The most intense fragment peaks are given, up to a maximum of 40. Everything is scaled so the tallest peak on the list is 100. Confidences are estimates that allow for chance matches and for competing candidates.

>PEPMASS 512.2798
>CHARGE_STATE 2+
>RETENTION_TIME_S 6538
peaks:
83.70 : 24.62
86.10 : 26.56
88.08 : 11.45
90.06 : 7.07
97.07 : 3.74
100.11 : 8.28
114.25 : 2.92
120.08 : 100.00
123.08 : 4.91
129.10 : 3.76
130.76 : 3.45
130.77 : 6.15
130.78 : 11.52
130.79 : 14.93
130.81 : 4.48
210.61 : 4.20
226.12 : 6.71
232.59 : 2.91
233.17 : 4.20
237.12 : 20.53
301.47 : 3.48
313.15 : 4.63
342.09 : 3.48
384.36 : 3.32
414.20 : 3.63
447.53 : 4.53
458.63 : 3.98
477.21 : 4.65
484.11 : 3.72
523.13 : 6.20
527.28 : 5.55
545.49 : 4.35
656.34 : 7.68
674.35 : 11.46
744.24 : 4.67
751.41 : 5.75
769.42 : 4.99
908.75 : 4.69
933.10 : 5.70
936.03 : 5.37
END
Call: TPQSIFIFA
How sure: confident, 99%
Mods: none | Theoretical neutral mass: 1022.5437 Da | Mass error: +1.3 ppm | Cleavages seen: 5 of 8 | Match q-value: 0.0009 | Source protein: DnaJ homolog subfamily B member 9 (DNAJB9, Q9UBS3) | Residues whose order the peaks leave open: T1-S4
Fragment annotation:
y1 90.06
y2 237.12
b4 414.20
b5 527.28
b6 674.35
b6-H2O 656.34
b7-H2O 769.42
internal PQ 226.12
internal PQS 313.15
Imm-L/I 86.10
Imm-F 120.08

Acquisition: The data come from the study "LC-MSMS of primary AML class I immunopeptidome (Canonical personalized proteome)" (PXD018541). Taxon: Homo sapiens. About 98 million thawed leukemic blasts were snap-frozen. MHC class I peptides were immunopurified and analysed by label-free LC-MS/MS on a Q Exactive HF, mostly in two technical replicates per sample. The sample: material: leukemic blasts; clinical group: acute myeloid leukemia; extract: MHC class I peptides. These peptides were analyzed without prior protease digestion. Acquired on Q Exactive HF.